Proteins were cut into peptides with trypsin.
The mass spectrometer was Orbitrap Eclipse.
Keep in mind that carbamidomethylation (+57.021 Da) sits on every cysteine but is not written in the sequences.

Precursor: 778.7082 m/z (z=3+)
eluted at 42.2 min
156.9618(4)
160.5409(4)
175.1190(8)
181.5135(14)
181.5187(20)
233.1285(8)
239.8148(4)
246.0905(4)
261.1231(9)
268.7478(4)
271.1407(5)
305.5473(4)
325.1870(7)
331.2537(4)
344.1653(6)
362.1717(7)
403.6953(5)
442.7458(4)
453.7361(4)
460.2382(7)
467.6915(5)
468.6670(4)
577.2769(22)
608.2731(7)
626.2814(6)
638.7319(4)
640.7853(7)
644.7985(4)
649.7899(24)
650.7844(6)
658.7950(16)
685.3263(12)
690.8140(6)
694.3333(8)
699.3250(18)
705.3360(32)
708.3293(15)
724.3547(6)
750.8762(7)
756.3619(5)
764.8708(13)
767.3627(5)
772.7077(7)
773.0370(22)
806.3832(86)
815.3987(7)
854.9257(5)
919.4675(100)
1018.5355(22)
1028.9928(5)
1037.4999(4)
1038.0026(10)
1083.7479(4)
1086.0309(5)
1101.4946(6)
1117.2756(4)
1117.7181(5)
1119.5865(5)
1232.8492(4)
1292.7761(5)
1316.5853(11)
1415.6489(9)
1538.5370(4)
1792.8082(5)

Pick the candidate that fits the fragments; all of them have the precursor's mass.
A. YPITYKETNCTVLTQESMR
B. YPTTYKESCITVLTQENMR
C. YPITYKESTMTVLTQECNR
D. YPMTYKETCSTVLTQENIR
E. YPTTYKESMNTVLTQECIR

YPTTYKESMNTVLTQECIR, candidate E.

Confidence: 99%
Annotation: 919.4675 y(7), 806.3832 y(6), 705.3360 y(5), 649.7899 b(11)-H2O^2, 773.0370 p-NH3^3, 1018.5355 y(8), 577.2769 y(4), 699.3250 b(12)-H2O^2, 658.7950 b(11)^2, 708.3293 b(12)^2, 764.8708 b(13)^2, 1316.5853 b(11), 1038.0026 y(17)^2 iso1, 261.1231 b(2), 1415.6489 b(12), 233.1285 a(2), 175.1190 y(1), 362.1717 b(3), 772.7077 p-H2O^3, 608.2731 b(10)^2, 815.3987 b(14)^2, 460.2382 y(7)^2, 1101.4946 b(9), 626.2814 b(5), 724.3547 y(18)^3, 1119.5865 y(9), 756.3619 b(13)-NH3^2, 1028.9928 y(17)-NH3^2, 854.9257 y(14)^2, 1086.0309 y(18)^2, 403.6953 y(6)^2, 246.0905 int(MN), 1037.4999 y(17)^2